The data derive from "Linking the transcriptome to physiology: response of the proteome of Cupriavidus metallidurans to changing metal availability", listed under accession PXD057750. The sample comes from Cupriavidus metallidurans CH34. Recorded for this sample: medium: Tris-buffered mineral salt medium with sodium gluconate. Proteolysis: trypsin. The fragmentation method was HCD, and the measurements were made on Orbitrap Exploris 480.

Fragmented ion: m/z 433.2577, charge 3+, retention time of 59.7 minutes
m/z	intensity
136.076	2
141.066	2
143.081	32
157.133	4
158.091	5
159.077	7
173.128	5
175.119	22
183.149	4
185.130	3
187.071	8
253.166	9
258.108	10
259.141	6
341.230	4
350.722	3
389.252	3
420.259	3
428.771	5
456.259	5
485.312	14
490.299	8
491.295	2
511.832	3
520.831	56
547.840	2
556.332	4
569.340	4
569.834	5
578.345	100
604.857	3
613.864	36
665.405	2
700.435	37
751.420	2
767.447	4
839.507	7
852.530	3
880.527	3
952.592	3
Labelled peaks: 175.119 = y1 +R, 389.252 = y3 +LT, 490.299 = y4 +T, 700.435 = y6 +PI, 350.722 = y6^2, 428.771 = y7^2 +R, 485.312 = y8^2 +L, 520.831 = y9^2 +A, 578.345 = y10^2 +D, 613.864 = y11^2 +A, 143.081 = b2 +AA, 258.108 = b3 +D, 158.091 = y1-17, 259.141 = y2-17, 839.507 = y7-17, 420.259 = y7-17^2, 952.592 = y8-17, 511.832 = y9-18^2, 569.340 = y10-18^2, 569.834 = y10-17^2, 604.857 = y11-18^2, 157.133 = internal AL-28, 159.077 = internal AD-28, 185.130 = internal AL, 187.071 = internal AD, 341.230 = internal ALR, 456.259 = internal DALR
Proposed peptides:
1) AADALRPITLTR, 99%
Modified residues: none; Molecular formula: C56H100N18O17; Share of listed intensity explained: 90%; Bonds covered: 9 of 11; Neutral mass: 1296.751 Da; Order taken from the database: P7-I8, L10-T11